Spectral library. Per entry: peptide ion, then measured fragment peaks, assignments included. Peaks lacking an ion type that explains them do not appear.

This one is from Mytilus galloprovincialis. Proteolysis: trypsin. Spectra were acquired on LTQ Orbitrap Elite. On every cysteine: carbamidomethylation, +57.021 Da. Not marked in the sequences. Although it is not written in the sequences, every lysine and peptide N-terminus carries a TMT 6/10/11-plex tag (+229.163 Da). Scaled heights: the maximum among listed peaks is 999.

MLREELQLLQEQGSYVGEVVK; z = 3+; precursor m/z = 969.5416
(101.070 m/z, 181) Imm-Q
(136.076 m/z, 419) Imm-Y
(230.170 m/z, 904) intact tag
(286.139 m/z, 111) internal VGE
(376.276 m/z, 992) y1
(475.344 m/z, 464) y2
(574.412 m/z, 332) y3
(621.860 m/z, 239) b8^2+
(678.401 m/z, 111) b9^2+
(760.475 m/z, 999) y5
(859.545 m/z, 269) y6
(860.479 m/z, 113) a5
(871.454 m/z, 379) b5-17
(888.474 m/z, 219) b5
(984.538 m/z, 210) b6-17
(1022.608 m/z, 171) y7
(1109.625 m/z, 146) y8
(1112.588 m/z, 272) b7-17
(1129.619 m/z, 892) b7
(1214.709 m/z, 295) a8
(1225.671 m/z, 158) b8-17
(1242.693 m/z, 313) b8
(1483.846 m/z, 286) b10
Chance of being right: 99%